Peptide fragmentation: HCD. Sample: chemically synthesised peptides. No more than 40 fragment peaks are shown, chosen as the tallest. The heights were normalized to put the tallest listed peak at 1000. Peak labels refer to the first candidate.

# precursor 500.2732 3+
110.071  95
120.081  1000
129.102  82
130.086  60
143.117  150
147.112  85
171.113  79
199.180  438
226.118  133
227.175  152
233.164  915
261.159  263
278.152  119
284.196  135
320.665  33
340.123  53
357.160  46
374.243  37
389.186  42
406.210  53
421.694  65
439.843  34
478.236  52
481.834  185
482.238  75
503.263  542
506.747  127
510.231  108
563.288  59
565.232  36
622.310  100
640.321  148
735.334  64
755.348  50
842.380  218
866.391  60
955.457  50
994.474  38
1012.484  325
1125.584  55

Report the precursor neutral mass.
That works out to 1497.798 Da: (m/z − 1.00728) × 3.

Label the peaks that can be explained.
147.112 y1 +K, 278.152 y2 +M, 406.210 y3 +Q, 503.263 y4 +P, 640.321 y5 +H, 320.665 y5(2+), 755.348 y6 +D, 842.380 y7 +S, 421.694 y7(2+), 955.457 y8 +L, 478.236 y8(2+), 1012.484 y9 +G, 506.747 y9(2+), 563.288 y10(2+) +L, 261.159 b2 +FI, 374.243 b3 +L, 129.102 y1-H2O, 130.086 y1-NH3, 389.186 y3-NH3, 994.474 y9-H2O, 233.164 a2, 143.117 int(LG-CO), 171.113 int(LG), 199.180 int(IL-CO), 226.118 int(PQ), 227.175 int(IL), 284.196 int(LLG), 340.123 int(SDH), 357.160 int(PQM), 110.071 imm. H, 120.081 imm. F

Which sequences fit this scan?
1) FILLGLSDHPQMK	0.99